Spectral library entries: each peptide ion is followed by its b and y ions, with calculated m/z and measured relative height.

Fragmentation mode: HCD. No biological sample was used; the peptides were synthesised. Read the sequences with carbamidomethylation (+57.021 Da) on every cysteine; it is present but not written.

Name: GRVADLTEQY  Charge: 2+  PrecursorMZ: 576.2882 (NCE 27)
182.081	602 (y1+)
214.130	32 (b2+)
250.135	2 (b5++)
306.677	19 (b6++)
310.140	351 (y2+)
313.198	21 (b3+)
357.201	122 (b7++)
384.235	100 (b4+)
421.722	164 (b8++)
439.182	35 (y3+)
485.751	75 (b9++)
499.262	377 (b5+)
540.230	26 (y4+)
612.346	566 (b6+)
653.314	7 (y5+)
713.394	811 (b7+)
842.437	999 (b8+)
970.495	475 (b9+)

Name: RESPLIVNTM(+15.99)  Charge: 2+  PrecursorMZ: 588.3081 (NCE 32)
166.053	645 (y1+)
267.101	630 (y2+)
286.151	27 (b2+)
348.706	19 (b6++)
373.183	70 (b3+)
381.144	120 (y3+)
398.240	11 (b7++)
470.236	8 (b4+)
480.212	64 (y4+)
505.785	23 (b9++)
583.320	417 (b5+)
593.296	10 (y5+)
696.404	999 (b6+)
795.472	670 (b7+)
909.515	525 (b8+)
1010.563	88 (b9+)

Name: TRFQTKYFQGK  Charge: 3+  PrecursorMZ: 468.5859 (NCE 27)
147.113	176 (y1+)
204.134	180 (y2+)
258.156	70 (b2+)
267.145	34 (b4++)
317.669	16 (b5++)
321.666	72 (y5++)
332.193	124 (y3+)
381.716	39 (b6++)
385.713	62 (y6++)
405.224	70 (b3+)
436.237	50 (y7++)
463.248	540 (b7++)
479.261	387 (y4+)
533.283	338 (b4+)
536.782	78 (b8++)
573.801	63 (y9++)
600.812	75 (b9++)
629.322	76 (b10++)
634.331	518 (b5+)
642.325	999 (y5+)
762.426	190 (b6+)
770.420	132 (y6+)
871.467	52 (y7+)
925.489	22 (b7+)
1072.557	17 (b8+)

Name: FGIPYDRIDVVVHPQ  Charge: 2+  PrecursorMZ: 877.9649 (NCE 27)
147.076	61 (y1+)
205.097	9 (b2+)
244.129	999 (y2+)
318.181	18 (b3+)
381.188	204 (y3+)
480.257	47 (y4+)
531.806	89 (y9++)
539.272	5 (b9++)
579.325	37 (y5+)
588.806	41 (b10++)
589.320	16 (y10++)
638.340	78 (b11++)
678.393	56 (y6+)
687.874	32 (b12++)
693.324	28 (b6+)
719.378	124 (y12++)
756.404	422 (b13++)
775.920	9 (y13++)
793.420	9 (y7+)
804.431	13 (y14++)
804.930	49 (b14++)
849.425	18 (b7+)
962.509	7 (b8+)
1062.605	38 (y9+)
1077.536	83 (b9+)
1176.605	45 (b10+)
1275.673	92 (b11+)
1374.742	403 (b12+)
1437.749	30 (y12+)
1511.801	499 (b13+)

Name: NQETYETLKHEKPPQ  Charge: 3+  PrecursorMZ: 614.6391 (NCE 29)
147.076	88 (y1+)
243.109	514 (b2+)
244.129	244 (y2+)
341.182	973 (y3+)
368.193	182 (y6++)
372.151	147 (b3+)
432.240	35 (y7++)
469.277	88 (y4+)
473.199	28 (b4+)
488.782	27 (y8++)
539.306	136 (y9++)
554.269	28 (b9++)
598.320	91 (y5+)
603.828	199 (y10++)
685.359	375 (y11++)
687.320	9 (b11++)
735.378	198 (y6+)
735.883	674 (y12++)
751.368	27 (b12++)
800.404	999 (y13++)
863.473	69 (y7+)
864.434	60 (y14++)
976.557	16 (y8+)
1077.605	20 (y9+)
1206.648	16 (y10+)

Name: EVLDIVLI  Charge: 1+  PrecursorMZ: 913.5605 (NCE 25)
229.118	135 (b2+)
245.186	22 (y2+)
342.202	202 (b3+)
457.229	719 (b4+)
570.313	999 (b5+)
669.382	943 (b6+)
782.466	318 (b7+)

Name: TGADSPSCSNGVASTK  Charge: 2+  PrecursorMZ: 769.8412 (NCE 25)
147.113	80 (y1+)
159.076	128 (b2+)
230.114	138 (b3+)
248.160	47 (y2+)
335.193	115 (y3+)
345.140	237 (b4+)
406.230	210 (y4+)
432.173	315 (b5+)
554.259	356 (y11++)
562.320	62 (y6+)
597.775	269 (y12++)
655.288	62 (y13++)
690.807	90 (y14++)
719.317	75 (y15++)
923.425	97 (y9+)
1010.457	152 (y10+)
1107.510	999 (y11+)
1133.453	91 (b12+)
1194.542	262 (y12+)

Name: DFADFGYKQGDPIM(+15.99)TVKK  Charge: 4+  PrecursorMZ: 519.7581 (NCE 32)
147.113	216 (y1+)
159.113	19 (y4+++)
263.103	543 (b2+)
275.208	175 (y2+)
311.683	25 (y5++)
334.140	129 (b3+)
374.276	28 (y3+)
416.752	999 (y7++)
449.167	24 (b4+)
474.265	24 (y8++)
475.324	190 (y4+)
494.266	48 (y13+++)
543.289	212 (y14+++)
581.631	88 (y15+++)
622.359	739 (y5+)
630.853	175 (y11++)
712.384	92 (y12++)
735.443	119 (y6+)
740.895	428 (y13++)
814.429	391 (y14++)
832.496	578 (y7+)
871.943	193 (y15++)
1004.544	115 (y9+)
1132.603	92 (y10+)

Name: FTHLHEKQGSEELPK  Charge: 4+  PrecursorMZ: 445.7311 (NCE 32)
147.113	309 (y1+)
244.166	999 (y2+)
249.123	94 (b2+)
318.666	49 (b5++)
351.687	42 (y6++)
357.250	189 (y3+)
360.186	30 (b9+++)
380.198	51 (y7++)
386.182	79 (b3+)
427.886	60 (y11+++)
432.211	78 (b11+++)
444.227	49 (y8++)
475.225	59 (b12+++)
486.292	175 (y4+)
499.266	96 (b4+)
508.275	150 (y9++)
511.264	377 (b8++)
511.267	377 (y13+++)
544.950	614 (y14+++)
572.796	205 (y10++)
583.291	71 (b10++)
615.335	84 (y5+)
636.325	54 (b5+)
641.325	178 (y11++)
647.812	48 (b11++)
697.867	165 (y12++)
702.367	50 (y6+)
712.334	168 (b12++)
759.388	217 (y7+)
887.447	68 (y8+)
1015.542	32 (y9+)

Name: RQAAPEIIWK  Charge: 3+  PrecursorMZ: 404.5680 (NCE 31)
147.113	379 (y1+)
285.167	368 (b2+)
333.192	390 (y2+)
356.204	999 (b3+)
393.231	229 (y6++)
427.241	763 (b4+)
446.276	155 (y3+)
559.360	154 (y4+)
653.337	275 (b6+)
688.403	108 (y5+)
766.421	22 (b7+)
785.456	219 (y6+)